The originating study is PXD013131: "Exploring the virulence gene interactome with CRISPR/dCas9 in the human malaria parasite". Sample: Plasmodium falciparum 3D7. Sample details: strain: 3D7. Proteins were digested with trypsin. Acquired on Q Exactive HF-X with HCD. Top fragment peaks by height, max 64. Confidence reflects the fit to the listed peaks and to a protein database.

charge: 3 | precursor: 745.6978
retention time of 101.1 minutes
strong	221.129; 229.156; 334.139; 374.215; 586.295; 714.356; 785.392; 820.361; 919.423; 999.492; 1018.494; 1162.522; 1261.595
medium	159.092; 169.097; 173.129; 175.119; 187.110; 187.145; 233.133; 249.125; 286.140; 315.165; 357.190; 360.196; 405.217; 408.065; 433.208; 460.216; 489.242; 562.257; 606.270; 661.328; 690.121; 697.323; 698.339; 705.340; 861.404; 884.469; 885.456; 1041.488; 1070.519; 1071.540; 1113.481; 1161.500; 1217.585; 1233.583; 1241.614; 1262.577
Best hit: M(ox)LVDMVDVVFADVAQPDQAR (confidence 0.90) / MLVDM(ox)VDVVFADVAQPDQAR (confidence 0.05)
Same sequence; the site is what is uncertain.
Mods: oxidation on M1 | Molecular formula: C96H155N25O32S2 | Theoretical neutral mass: 2234.0711 Da | Matched intensity: 58% | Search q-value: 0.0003 | Source protein: rRNA 2'-O-methyltransferase fibrillarin (PF3D7_1407100, Q8IM23) | Organism: Plasmodium falciparum | Observed mass: 2234.072 Da | Order taken from the database: M1-V3, D4-M5, Q18-A19
Peak assignments under the best match:
y1	175.119
a2	233.133
internal ADV	286.140
internal FAD	334.139
y3-NH3	357.190
b3	360.196
y3	374.215
internal VFAD	433.208
y4	489.242
y5	586.295
b5	606.270
y6-NH3	697.323
b6	705.340
y6	714.356
y7	785.392
b7	820.361
y8	884.469
b8	919.423
y9	999.492
b9	1018.494
y10	1070.519
y11	1217.585